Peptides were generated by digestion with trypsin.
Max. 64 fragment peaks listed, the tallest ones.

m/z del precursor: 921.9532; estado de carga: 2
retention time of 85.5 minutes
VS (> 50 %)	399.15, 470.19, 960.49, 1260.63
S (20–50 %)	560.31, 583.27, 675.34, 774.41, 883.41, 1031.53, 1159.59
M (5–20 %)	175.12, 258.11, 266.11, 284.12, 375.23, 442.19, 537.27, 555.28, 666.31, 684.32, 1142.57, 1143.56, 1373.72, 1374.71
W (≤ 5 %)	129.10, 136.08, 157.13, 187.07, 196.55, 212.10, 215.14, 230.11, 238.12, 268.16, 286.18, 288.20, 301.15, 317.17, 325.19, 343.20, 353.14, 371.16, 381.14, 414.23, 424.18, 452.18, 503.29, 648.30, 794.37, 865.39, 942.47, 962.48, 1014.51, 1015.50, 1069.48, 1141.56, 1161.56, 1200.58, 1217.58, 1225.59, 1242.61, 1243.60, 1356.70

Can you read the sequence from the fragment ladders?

The precursor is at m/z 921.9532, its charge is 2+, and its neutral mass is 1841.892 Da.

For the y series, read from the C-terminus and start from water plus a proton (19.018):
y1 175.12: +156.10 = R
y2 288.20: +113.08 = L/I
y3 375.23: +87.03 = S
y4 503.29: +128.06 = Q
y5 560.31: +57.02 = G
y6 675.34: +115.03 = D
y7 774.41: +99.07 = V
y8 960.49: +186.08 = W
y9 1031.53: +71.04 = A
y10 1159.59: +128.06 = Q
y11 1260.63: +101.04 = T
y12 1373.72: +113.09 = L/I
Difference between MH+ and the last y ion: 469.18 = a stretch that the mass alone does not identify

b series from the N-terminal end, starting value H+ (1.007):
b ion 284.12: +283.11 = a gap, perhaps P + W
b ion 399.15: +115.03 = D
b ion 470.19: +71.04 = A
b ion 583.27: +113.08 = L/I
b ion 684.32: +101.05 = T
b ion 883.41: +199.09 = a gap, perhaps A + Q
b ion 1069.48: +186.07 = W

That gives <gap 283.11>DALTQAWVDGQSLR; these steps do not settle the rest. L = Leu or Ile.

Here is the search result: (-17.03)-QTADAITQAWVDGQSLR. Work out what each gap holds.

Gap 283.11 -> (-17.03)-QTA (283.117)
Its calculated mass is 1841.891 Da, and the precursor gives 1841.892.

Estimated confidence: 99%
Fragment matches: b5 at 470.19, b4 at 399.15, y11 at 1260.63, y8 at 960.49, y5 at 560.31, y9 at 1031.53, y6 at 675.34, y7 at 774.41, b9 at 883.41, b6 at 583.27, y10 at 1159.59, b7 at 684.32, b7-H2O at 666.31, y3 at 375.23, y1 at 175.12, internal ADA at 258.11, a5 at 442.19, a6 at 555.28, b3 at 284.12, b3-H2O at 266.11, y12 at 1373.72, b5-H2O at 452.18, internal TQ at 230.11, a4 at 371.16, y11-NH3 at 1243.60, internal TQA at 301.15, y2 at 288.20, internal IT at 215.14, b10 at 1069.48, internal AD at 187.07, internal ITQ-H2O at 325.19, y9-NH3 at 1014.51, y4 at 503.29, b4-H2O at 381.14, internal AIT at 286.18, internal AIT-H2O at 268.16, internal TQ-H2O at 212.10, y12-NH3 at 1356.70, b8-H2O at 794.37, internal AITQ at 414.23, internal ITQ at 343.20